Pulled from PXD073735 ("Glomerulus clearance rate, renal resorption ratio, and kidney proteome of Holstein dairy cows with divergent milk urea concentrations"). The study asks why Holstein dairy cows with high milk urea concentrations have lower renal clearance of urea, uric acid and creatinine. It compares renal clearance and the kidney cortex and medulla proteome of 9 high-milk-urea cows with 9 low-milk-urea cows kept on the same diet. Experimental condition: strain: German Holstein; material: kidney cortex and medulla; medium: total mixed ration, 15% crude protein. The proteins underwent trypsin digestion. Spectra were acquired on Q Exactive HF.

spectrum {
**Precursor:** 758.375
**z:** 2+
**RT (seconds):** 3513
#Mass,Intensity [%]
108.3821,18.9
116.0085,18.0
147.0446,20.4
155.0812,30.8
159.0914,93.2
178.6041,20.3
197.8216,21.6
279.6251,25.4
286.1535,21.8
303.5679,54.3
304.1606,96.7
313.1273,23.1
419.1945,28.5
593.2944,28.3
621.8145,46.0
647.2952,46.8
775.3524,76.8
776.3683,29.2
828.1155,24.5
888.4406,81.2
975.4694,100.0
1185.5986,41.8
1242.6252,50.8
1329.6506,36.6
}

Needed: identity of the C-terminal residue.
Arginine, symbol R.

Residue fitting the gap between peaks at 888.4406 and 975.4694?
That is a gap of 87.0288, so it matches serine (S) (residue mass 87.0320).

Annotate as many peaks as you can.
{"internal GP": 155.0812, "W immonium": 159.0914, "y(2)-H2O+": 286.1535, "y(2)+": 304.1606, "b(3)-H2O+": 313.1273, "y(10)++": 593.2944, "y(11)++": 621.8145, "y(5)+": 647.2952, "y(6)+": 775.3524, "y(7)+": 888.4406, "y(8)+": 975.4694, "y(10)+": 1185.5986, "y(11)+": 1242.6252, "y(12)+": 1329.6506}

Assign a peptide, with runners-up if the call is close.
WSGPLSLQEVDER
Confidence: 99%

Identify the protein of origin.
Phosphatidylethanolamine-binding protein 1 (PEBP1, P13696), residues 8 to 20.